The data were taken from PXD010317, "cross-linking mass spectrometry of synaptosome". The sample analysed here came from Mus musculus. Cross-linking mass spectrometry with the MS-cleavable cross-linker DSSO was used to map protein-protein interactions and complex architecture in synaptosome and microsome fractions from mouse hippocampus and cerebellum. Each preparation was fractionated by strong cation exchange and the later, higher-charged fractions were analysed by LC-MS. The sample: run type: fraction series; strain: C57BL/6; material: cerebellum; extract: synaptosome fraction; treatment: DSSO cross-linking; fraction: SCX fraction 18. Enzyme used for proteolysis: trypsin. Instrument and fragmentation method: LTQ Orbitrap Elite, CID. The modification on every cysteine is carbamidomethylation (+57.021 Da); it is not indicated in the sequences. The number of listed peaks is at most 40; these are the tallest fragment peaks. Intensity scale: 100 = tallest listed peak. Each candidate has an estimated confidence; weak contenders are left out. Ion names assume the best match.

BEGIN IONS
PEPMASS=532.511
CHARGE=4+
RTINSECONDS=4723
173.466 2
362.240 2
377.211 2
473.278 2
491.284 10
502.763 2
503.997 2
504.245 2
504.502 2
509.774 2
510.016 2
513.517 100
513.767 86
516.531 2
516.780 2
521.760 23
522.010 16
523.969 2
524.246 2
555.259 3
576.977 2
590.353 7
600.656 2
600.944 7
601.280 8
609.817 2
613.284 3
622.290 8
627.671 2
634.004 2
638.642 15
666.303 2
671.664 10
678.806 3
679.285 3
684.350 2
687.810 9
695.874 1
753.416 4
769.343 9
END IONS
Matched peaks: 362.240 (y3+ +SKK); 491.284 (y4+ +E); 590.353 (y5+ +V); 753.416 (y6+ +Y); 377.211 (y6++); 555.259 (y13+++); 600.944 (y14+++ +H); 638.642 (y15+++ +I); 671.664 (y16+++ +V); 503.997 (y16++++); 622.290 (b10++); 687.810 (b11++ +M); 769.343 (b12++ +Y); 473.278 (y4-H2O+); 613.284 (b10-H2O++); 678.806 (b11-H2O++); 504.245 (y16++++ M+1); 601.280 (y14+++ M+1)
Sequence: (carb)-AVIHYRDDETMYVESKK
Reliability: likely
Precursor neutral mass: 2126.015 Da